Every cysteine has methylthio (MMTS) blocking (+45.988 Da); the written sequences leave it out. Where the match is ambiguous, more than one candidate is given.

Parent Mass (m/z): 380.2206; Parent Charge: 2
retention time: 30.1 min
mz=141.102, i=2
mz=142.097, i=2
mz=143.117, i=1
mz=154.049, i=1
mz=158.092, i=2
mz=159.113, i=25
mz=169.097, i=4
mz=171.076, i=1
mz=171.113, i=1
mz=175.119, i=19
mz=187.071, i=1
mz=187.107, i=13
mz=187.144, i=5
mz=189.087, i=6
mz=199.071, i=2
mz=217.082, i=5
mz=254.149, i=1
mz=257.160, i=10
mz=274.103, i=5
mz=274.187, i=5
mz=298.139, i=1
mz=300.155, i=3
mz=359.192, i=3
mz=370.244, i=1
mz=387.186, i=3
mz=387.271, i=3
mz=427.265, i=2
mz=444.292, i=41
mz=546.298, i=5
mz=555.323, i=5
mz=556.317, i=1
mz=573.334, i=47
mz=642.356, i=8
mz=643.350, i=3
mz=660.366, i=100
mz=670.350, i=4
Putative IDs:
  VSEGIVR (0.99)
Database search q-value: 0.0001; Observed mass: 758.427 Da; Stretches of unproven order: none
Ions assigned: y1 = 175.119 | y2 = 274.187 | y3 = 387.271 | y4 = 444.292 | y5 = 573.334 | y6 = 660.366 | b2 = 187.107 | y1-NH3 = 158.092 | y2-NH3 = 257.160 | y3-NH3 = 370.244 | y4-NH3 = 427.265 | y5-H2O = 555.323 | y6-H2O = 642.356 | b2-H2O = 169.097 | b3-H2O = 298.139 | a2 = 159.113 | GI-CO internal = 143.117 | GI internal = 171.113 | EG internal = 187.071 | SE-CO internal = 189.087 | SE-H2O internal = 199.071 | SE internal = 217.082 | SEG internal = 274.103 | EGI internal = 300.155 | SEGI internal = 387.186

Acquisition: Origin (species): Marchantia polymorpha. Protein cleavage by trypsin. Acquisition details: instrument Orbitrap Exploris 480, fragmentation HCD.